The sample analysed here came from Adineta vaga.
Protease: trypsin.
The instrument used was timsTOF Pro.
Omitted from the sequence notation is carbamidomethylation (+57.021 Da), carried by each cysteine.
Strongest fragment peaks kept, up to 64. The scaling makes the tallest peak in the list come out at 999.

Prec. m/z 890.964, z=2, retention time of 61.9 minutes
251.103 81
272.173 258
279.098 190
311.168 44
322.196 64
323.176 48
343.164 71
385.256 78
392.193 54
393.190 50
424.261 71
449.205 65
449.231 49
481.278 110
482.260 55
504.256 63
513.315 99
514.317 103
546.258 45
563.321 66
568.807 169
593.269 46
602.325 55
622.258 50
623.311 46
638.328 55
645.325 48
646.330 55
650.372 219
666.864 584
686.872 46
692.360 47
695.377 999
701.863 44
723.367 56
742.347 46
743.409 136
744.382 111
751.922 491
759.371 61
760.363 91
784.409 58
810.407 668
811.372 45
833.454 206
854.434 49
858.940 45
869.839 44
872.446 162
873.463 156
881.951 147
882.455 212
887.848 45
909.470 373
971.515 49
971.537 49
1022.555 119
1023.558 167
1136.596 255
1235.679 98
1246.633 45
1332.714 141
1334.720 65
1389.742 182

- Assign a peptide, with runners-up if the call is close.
  DYIGPVNLVCHQIPR
Probability: 99%

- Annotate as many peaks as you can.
    251.103 a2
  272.173 y2
  279.098 b2
  385.256 y3
  449.205 b4
  513.315 y4
  546.258 b5
  568.807 y9++
  645.325 b6
  650.372 y5
  666.864 y11++
  686.872 y12-NH3++
  695.377 y12++
  742.347 b7-NH3
  743.409 y13-NH3++
  751.922 y13++
  759.371 b7
  810.407 y6
  833.454 y14++
  854.434 b8-H2O
  872.446 b8
  881.951 precursor-H2O++
  882.455 precursor-NH3++
  909.470 y7
  971.515 b9
  1022.555 y8
  1136.596 y9
  1235.679 y10
  1332.714 y11
  1389.742 y12

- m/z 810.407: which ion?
  The ion observed at m/z 810.407 is y6. It represents the last 6 residues (CHQIPR), charge 1+.

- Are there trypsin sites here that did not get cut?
  The peptide contains none.